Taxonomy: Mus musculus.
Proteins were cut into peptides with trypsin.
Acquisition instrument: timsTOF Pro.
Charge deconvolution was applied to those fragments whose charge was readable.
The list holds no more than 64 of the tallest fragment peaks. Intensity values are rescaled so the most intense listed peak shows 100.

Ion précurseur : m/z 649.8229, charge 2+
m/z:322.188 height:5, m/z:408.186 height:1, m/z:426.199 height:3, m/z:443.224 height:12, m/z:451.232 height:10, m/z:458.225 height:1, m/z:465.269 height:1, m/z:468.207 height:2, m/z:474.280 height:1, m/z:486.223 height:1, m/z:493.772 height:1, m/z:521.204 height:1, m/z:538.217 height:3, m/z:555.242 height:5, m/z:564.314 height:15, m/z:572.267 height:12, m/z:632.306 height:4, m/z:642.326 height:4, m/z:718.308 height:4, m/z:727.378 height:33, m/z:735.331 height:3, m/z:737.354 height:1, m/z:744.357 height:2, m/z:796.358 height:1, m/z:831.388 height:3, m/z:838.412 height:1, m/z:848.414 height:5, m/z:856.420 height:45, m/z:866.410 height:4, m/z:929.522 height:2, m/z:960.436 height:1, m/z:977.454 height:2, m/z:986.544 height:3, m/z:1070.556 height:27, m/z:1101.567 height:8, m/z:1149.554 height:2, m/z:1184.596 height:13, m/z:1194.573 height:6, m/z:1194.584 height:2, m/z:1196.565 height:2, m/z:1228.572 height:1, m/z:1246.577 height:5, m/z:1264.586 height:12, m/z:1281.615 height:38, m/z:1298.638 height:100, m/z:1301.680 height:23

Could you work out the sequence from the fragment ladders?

The precursor has m/z 649.8229 and charge 2+, which gives a neutral mass of 1297.631 Da.

The y series is read from the C-terminus and starts from water plus a proton (19.018):
y2 322.188: +303.170 = possibly F + R (order not shown)
y3 451.232: +129.044 = E
y4 564.314: +113.082 = L/I
y5 727.378: +163.064 = Y
y6 856.420: +129.042 = E
y(n) 1070.556: +214.136 = possibly L/I + T (order not shown)
y(n) 1184.596: +114.040 = N
The whole peptide (MH+) lies 114.04 above the last y ion, matching N

Reading from the N-terminal end, the b series starts at a proton (1.007):
b(n) 443.224: +442.217 = a stretch that the mass alone does not identify
b(n) 572.267: +129.043 = E
b(n) 735.331: +163.064 = Y
b(n) 848.414: +113.083 = L/I
b(n) 977.454: +129.040 = E
Last b ion to whole peptide (MH+, less water): 303.17 = possibly F + R (order not shown)

Reading, N- to C-terminus: NN[gap 214.136]EYLE[gap 303.170] (unresolved stretches are given as masses). Mass does not tell L from I, so L stands for either.

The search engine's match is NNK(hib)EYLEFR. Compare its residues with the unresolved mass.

214.136 = K(hib) (calculated 214.132)
303.170 = FR (calculated 303.170)
Whole peptide: calculated 1297.630 Da, measured 1297.631.

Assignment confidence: fairly confident
Ions assigned: y2 (322.19) | y3 (451.23) | y4 (564.31) | y5 (727.38) | y6 (856.42) | y7 (1070.56) | y8 (1184.60) | b3 (443.22) | b4 (572.27) | b5 (735.33) | b6 (848.41) | b7 (977.45) | y6-18 (838.41) | b3-17 (426.20) | b4-17 (555.24) | b5-17 (718.31) | b6-17 (831.39) | b7-17 (960.44) | p (1298.64) | internal NK(hib)E (458.23)